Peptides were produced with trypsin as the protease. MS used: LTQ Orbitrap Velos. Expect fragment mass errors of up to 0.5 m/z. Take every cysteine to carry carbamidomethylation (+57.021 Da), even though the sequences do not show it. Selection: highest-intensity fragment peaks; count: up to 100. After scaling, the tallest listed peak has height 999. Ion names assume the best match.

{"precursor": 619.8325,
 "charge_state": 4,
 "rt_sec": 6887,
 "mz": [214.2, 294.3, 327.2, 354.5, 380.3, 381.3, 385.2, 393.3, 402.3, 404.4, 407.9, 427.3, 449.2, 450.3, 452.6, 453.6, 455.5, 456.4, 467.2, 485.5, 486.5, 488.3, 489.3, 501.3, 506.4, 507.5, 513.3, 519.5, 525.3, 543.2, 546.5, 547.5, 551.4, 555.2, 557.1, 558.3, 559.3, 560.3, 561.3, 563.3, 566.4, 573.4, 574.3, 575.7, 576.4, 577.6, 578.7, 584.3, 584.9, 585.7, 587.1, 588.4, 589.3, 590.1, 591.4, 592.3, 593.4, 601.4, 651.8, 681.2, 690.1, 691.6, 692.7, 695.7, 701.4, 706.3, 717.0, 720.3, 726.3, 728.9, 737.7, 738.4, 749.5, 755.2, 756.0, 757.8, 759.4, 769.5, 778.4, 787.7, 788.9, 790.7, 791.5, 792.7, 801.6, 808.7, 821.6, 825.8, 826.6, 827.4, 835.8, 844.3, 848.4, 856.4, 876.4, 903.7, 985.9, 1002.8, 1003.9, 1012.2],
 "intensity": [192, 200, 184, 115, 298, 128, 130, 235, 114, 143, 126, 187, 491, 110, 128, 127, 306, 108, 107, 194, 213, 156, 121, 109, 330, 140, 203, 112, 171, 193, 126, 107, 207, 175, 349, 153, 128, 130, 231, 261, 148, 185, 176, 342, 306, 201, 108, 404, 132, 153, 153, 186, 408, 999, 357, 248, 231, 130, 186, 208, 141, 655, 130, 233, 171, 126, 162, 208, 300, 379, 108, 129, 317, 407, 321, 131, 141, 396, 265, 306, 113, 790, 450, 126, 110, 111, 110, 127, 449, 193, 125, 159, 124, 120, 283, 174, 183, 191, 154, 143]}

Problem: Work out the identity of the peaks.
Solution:
y2	294.3
y3	393.3
y4	506.4
y6	691.6
y7	790.7
y8	903.7
y9	1002.8
y10 2+	575.7
y15 2+	826.6
y16 2+	876.4
b2	214.2
b4	455.5
b15 2+	787.7
b16 2+	844.3
b4 iso1	456.4
y4 iso1	507.5
y6 iso1	692.7
y7 iso1	791.5
y9 iso1	1003.9

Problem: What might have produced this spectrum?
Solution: NVLQPSSVDSQTAM[Oxidation]VLVNAIVFK
Est. probability: 99%